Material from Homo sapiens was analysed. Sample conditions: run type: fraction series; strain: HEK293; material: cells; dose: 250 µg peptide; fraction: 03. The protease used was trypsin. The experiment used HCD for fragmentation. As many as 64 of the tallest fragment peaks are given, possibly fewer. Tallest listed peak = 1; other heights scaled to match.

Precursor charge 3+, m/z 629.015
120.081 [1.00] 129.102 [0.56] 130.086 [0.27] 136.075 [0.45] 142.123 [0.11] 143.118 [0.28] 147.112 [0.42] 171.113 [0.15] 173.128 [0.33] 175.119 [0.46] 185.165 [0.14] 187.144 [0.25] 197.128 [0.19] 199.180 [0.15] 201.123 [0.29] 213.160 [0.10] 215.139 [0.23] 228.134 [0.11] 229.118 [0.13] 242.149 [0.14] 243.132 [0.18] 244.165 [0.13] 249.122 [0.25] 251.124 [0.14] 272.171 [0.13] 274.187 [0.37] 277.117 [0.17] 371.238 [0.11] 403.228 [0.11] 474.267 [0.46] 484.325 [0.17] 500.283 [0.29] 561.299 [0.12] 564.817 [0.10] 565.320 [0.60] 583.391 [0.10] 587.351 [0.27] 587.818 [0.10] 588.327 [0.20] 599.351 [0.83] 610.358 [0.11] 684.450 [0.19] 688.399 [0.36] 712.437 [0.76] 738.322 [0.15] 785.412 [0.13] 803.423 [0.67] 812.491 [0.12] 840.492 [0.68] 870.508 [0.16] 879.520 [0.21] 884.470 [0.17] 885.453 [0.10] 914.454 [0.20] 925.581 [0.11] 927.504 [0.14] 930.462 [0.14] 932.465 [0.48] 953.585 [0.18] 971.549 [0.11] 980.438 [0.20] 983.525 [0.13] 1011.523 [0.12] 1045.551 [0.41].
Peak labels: [(175.119, "y1"), (274.187, "y2"), (403.228, "y3"), (474.267, "y4"), (587.351, "y5"), (688.399, "y6"), (803.423, "y7"), (932.465, "y8"), (1045.551, "y9"), (371.238, "b3"), (500.283, "b4"), (599.351, "b5"), (712.437, "b6"), (840.492, "b7"), (953.585, "b8"), (785.412, "y7-H2O"), (914.454, "y8-H2O"), (925.581, "a8"), (185.165, "internal VI-CO"), (187.144, "internal TL-CO"), (197.128, "internal TL-H2O"), (201.123, "internal EV-CO"), (213.160, "internal VI"), (215.139, "internal TL"), (229.118, "internal EV"), (242.149, "internal IQ"), (243.132, "internal LE")]
Peptide matches: {"LRTEVIQLEDTLAQ(deam)VR": 0.99}
Mods: deamidation on Q14
Chemical formula: C81H141N23O28
Bonds covered: 13 of 15
Precursor neutral mass: 1884.023 Da